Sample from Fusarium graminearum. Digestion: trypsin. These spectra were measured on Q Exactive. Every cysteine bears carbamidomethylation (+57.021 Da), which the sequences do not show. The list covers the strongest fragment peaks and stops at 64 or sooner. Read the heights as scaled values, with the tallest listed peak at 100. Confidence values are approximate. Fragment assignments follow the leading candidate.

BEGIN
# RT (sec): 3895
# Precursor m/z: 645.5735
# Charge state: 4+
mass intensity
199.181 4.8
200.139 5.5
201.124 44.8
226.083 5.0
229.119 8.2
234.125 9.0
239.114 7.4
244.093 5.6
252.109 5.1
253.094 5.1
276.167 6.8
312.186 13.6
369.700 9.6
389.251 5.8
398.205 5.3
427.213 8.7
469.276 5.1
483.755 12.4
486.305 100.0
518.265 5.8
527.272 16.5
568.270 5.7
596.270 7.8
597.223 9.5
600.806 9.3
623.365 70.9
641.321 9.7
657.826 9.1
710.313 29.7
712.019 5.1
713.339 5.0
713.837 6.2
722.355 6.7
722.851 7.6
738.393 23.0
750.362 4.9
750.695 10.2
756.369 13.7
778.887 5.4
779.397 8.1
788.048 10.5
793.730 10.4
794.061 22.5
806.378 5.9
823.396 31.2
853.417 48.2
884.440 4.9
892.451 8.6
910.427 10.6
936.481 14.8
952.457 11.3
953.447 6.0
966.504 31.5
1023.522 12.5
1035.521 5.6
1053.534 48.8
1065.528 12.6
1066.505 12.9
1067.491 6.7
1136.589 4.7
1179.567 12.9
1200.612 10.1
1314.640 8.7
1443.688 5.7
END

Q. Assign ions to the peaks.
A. 276.167 [y2+ +TR]; 389.251 [y3+ +L]; 486.305 [y4+ +P]; 623.365 [y5+ +H]; 312.186 [y5++]; 738.393 [y6+ +D]; 369.700 [y6++]; 853.417 [y7+ +D]; 427.213 [y7++]; 966.504 [y8+ +L]; 483.755 [y8++]; 1053.534 [y9+ +S]; 527.272 [y9++]; 1200.612 [y10+ +F]; 600.806 [y10++]; 1314.640 [y11+ +N]; 657.826 [y11++]; 1443.688 [y12+ +E]; 722.355 [y12++]; 778.887 [y13++ +L]; 892.451 [y15++ +NL]; 793.730 [y20+++]; 201.124 [b2+ +SL]; 910.427 [b8+]; 1023.522 [b9+ +L]; 1136.589 [b10+ +L]; 469.276 [y4-NH3+]; 1035.521 [y9-H2O+]; 518.265 [y9-H2O++]; 713.339 [y12-H2O++]; 713.837 [y12-NH3++]; 641.321 [parent-NH3++++]; 226.083 [int. EN-H2O]; 229.119 [int. LD]; 239.114 [int. TH]; 244.093 [int. EN]; 252.109 [int. HN]; 253.094 [int. DH]; 722.851 [y12++ M+1]; 794.061 [y20+++ M+1]

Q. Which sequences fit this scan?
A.
* SLLDETHNLLENFSLDDHPLTR (confidence 0.99)

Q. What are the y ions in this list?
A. y2, y3, y4, y5, y6, y7, y8, y9, y10, y11, y12, y13, y15 and y20.

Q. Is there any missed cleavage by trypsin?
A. It has none.

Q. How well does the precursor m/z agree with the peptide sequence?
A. The theoretical value, m/z 645.5739, yields a relative error of -0.6 ppm.